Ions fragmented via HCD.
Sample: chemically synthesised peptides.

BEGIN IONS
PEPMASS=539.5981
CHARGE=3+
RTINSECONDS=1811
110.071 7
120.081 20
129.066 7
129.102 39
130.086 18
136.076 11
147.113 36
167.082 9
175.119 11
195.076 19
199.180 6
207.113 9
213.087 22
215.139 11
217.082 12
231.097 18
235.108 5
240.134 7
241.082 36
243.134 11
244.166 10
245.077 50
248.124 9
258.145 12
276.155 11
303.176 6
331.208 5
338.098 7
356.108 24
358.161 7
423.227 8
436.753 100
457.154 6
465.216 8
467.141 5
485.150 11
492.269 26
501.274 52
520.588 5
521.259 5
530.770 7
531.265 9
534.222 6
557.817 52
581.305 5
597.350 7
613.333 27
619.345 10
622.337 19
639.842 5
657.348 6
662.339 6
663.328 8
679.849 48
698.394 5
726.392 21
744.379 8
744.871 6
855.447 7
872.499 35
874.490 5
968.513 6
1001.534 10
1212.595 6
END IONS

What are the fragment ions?
147.113 y1+ +K
276.155 y2+ +E
423.227 y3+ +F
619.345 y5+ +PV
872.499 y7+ +PR
436.753 y7++
1001.534 y8+ +E
501.274 y8++
557.817 y9++ +I
622.337 y10++ +E
679.849 y11++ +D
744.379 y12++ +E
129.102 y1-H2O+
130.086 y1-NH3+
258.145 y2-H2O+
492.269 y8-H2O++
613.333 y10-H2O++
241.082 b2-H2O+
356.108 b3-H2O+
485.150 b4-H2O+
231.097 a2+
215.139 internal EI-CO
217.082 internal ED-CO
243.134 internal EI
245.077 internal ED
358.161 internal DEI
597.350 internal PRPVF
726.392 internal PRPVFE
120.081 immonium F

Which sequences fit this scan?
EEDEIEPRPVFEK, probability 0.99

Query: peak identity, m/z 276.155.
That's y2+ at m/z 276.155, in other words the last 2 residues (EK), charge 1+.